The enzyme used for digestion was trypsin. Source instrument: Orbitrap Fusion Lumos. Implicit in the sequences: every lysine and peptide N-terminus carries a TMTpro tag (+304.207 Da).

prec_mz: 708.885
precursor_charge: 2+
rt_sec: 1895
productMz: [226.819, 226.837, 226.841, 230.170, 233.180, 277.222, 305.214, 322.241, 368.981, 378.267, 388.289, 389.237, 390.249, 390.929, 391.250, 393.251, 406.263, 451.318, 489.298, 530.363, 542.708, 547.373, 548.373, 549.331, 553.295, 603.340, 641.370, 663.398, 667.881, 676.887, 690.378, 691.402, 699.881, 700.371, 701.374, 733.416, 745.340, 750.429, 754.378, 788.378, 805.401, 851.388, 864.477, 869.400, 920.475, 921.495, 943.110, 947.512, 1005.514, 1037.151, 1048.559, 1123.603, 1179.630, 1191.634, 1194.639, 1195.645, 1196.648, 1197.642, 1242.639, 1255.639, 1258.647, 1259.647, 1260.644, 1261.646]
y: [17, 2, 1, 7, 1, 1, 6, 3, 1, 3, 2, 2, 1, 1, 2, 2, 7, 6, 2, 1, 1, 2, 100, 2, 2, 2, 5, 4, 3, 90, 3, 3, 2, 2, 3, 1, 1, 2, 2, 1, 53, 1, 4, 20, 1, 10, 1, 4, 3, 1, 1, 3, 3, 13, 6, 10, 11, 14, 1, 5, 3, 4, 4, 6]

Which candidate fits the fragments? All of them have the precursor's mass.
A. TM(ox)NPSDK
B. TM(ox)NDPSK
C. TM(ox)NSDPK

Option C, TM(ox)NSDPK. b and y ions matched: 5 for A, 5 for B and 9 for C.

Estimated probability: 99%
What each peak is:
305.214,cleaved tag
378.267,a1
406.263,b1
451.318,y1
489.298,b2-CH4SO
530.363,y2-H2O
548.373,y2
553.295,b2
603.340,b3-CH4SO
663.398,y3
676.887,precursor-CH4SO++
690.378,b4-CH4SO
699.881,precursor-H2O++
700.371,precursor-NH3++
733.416,y4-NH3
750.429,y4
754.378,b4
805.401,b5-CH4SO
851.388,b5-H2O
864.477,y5
869.400,b5
947.512,y6-CH4SO